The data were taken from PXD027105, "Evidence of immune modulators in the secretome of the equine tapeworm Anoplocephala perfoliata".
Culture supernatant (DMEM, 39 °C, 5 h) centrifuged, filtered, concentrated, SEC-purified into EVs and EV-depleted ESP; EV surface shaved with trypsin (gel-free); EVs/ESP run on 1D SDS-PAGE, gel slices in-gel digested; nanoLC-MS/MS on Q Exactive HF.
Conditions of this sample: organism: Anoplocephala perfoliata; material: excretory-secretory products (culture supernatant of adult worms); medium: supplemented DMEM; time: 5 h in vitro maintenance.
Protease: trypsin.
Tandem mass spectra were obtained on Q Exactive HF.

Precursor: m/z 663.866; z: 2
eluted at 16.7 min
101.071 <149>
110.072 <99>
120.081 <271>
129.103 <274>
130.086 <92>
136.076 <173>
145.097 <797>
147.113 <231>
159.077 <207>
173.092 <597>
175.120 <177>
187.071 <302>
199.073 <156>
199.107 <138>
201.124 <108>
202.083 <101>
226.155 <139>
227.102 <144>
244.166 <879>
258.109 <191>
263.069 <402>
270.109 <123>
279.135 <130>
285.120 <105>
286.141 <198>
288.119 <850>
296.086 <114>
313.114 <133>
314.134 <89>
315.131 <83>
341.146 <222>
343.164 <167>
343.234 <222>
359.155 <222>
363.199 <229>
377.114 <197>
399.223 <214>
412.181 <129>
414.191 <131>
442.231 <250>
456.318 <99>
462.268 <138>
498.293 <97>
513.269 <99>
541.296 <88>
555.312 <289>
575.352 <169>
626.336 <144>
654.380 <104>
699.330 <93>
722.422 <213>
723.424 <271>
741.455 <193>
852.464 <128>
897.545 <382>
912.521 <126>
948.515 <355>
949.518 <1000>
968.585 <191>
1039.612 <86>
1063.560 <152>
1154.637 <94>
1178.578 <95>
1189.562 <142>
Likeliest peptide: TADAAGVDAVIVPK (confident, 99%)
Modified residues: none
Molecular formula: C58H99N15O20
Matched intensity: 47%
Bond coverage: 9 of 13
Peak assignments: y1-H2O = 129.103; y1-NH3 = 130.086; a2 = 145.097; y1 = 147.113; b2 = 173.092; y2-H2O = 226.155; y2 = 244.166; internal-ADA = 258.109; b3-H2O = 270.109; internal-VDA = 286.141; b3 = 288.119; internal-DAAG = 315.131; b4-H2O = 341.146; internal-AGVD = 343.164; y3 = 343.234; b4 = 359.155; internal-DAVI = 399.223; b5-H2O = 412.181; y4 = 456.318; y7 = 741.455; y9 = 897.545; y10 = 968.585; y11 = 1039.612; y12 = 1154.637